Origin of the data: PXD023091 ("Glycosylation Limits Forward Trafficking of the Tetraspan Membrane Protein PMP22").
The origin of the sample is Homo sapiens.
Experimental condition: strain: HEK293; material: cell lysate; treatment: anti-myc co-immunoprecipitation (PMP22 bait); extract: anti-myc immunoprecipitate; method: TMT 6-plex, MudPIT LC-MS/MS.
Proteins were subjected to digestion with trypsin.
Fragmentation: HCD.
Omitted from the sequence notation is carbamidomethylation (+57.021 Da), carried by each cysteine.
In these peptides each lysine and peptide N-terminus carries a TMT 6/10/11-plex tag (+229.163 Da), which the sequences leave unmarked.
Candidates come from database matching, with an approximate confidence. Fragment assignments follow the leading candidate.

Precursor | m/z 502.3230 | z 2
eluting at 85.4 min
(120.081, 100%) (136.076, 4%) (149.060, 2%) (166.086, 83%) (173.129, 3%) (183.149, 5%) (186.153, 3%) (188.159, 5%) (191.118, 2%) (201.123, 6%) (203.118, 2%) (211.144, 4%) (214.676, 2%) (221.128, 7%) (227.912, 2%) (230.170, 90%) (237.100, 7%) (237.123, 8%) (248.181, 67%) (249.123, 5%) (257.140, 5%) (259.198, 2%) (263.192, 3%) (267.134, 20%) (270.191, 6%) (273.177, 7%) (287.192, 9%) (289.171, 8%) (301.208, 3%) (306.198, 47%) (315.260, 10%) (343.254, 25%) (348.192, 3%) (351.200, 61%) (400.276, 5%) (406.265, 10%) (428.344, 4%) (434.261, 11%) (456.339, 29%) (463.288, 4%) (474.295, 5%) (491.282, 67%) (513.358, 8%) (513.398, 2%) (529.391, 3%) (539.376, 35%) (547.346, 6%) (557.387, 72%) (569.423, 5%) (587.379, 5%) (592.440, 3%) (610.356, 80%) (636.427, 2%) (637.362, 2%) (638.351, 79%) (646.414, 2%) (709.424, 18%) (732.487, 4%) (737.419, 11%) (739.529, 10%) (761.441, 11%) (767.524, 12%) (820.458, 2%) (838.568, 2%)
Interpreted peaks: y1 +F = 166.086, y2 +A = 237.123, b1 +L = 343.254, b2 +I = 456.339, b3 +T = 557.387, b5 +PL = 767.524, b6 +A = 838.568, b3-18 = 539.376, b4-18 = 636.427, a1 = 315.260, a2 = 428.344, a3 = 529.391, a5 = 739.529, imm F = 120.081, tag ion = 230.170
Sequence: LITPLAF, fairly high
Error: -0.2 ppm; Intensity explained: 43%; Bonds covered: 5 of 6; From protein: Protein CIP2A (CIP2A, Q8TCG1); Location: 509-515; Taxon: Homo sapiens; Measured neutral mass: 1002.631 Da; Peptide ends: one end was not made by the enzyme